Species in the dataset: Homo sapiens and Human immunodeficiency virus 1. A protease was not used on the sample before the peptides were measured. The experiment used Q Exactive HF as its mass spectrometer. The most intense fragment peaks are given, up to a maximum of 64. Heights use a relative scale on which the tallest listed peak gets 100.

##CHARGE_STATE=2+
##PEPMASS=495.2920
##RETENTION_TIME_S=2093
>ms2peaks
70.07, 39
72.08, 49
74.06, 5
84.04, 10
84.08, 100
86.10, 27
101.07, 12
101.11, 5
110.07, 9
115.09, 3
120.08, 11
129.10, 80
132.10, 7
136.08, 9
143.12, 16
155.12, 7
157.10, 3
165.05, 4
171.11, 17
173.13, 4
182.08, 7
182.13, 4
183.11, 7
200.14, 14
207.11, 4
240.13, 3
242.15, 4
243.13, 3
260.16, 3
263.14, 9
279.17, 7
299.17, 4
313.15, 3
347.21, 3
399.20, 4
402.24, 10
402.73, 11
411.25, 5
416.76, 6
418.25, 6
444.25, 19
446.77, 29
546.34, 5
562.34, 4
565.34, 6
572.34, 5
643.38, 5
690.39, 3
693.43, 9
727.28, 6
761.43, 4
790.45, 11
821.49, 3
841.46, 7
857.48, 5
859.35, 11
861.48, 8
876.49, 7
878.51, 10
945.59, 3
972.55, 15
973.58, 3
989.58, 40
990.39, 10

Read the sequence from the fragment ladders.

The 2+ precursor at m/z 495.2920 corresponds to a neutral mass of 988.569 Da.

y series, C-terminal residue first, counted from water plus a proton (19.018):
y1 132.10: +113.08 = L/I
y2 260.16: +128.06 = Q
y4 444.25: +184.09 = tentatively P + S, order unknown
y5 572.34: +128.09 = K
y6 643.38: +71.04 = A
y7 790.45: +147.07 = F
y8 861.48: +71.03 = A
Going from the last y ion to the whole peptide (MH+): 128.10 = K

b series, N-terminal residue first, counted from a proton (1.007):
b2 200.14: +199.13 = tentatively A + K, order unknown
b3 347.21: +147.07 = F
b4 418.25: +71.04 = A
b5 546.34: +128.09 = K

Result: KAFAK[184.09 Da]QL, incomplete where a mass is shown. Leu and Ile weigh the same, so both are written L.

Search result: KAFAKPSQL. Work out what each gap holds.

184.09 Da is PS, whose residues add up to 184.085.
The peptide's calculated mass is 988.571 Da.

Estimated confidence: very strong, 99%
Annotation:
70.07  imm(P)
84.04  imm(Q-NH3)
84.08  imm(K-NH3)
86.10  imm(L/I)
101.07  imm(Q)
101.11  a1+
120.08  imm(F)
132.10  y1+
182.13  b2-H2O+
183.11  b2-NH3+
200.14  b2+
242.15  y2-H2O+
243.13  y2-NH3+
260.16  y2+
313.15  PSQ internal
347.21  b3+
418.25  b4+
444.25  y4+
546.34  b5+
572.34  y5+
643.38  y6+
790.45  y7+
841.46  b8-NH3+
861.48  y8+
989.58  prec+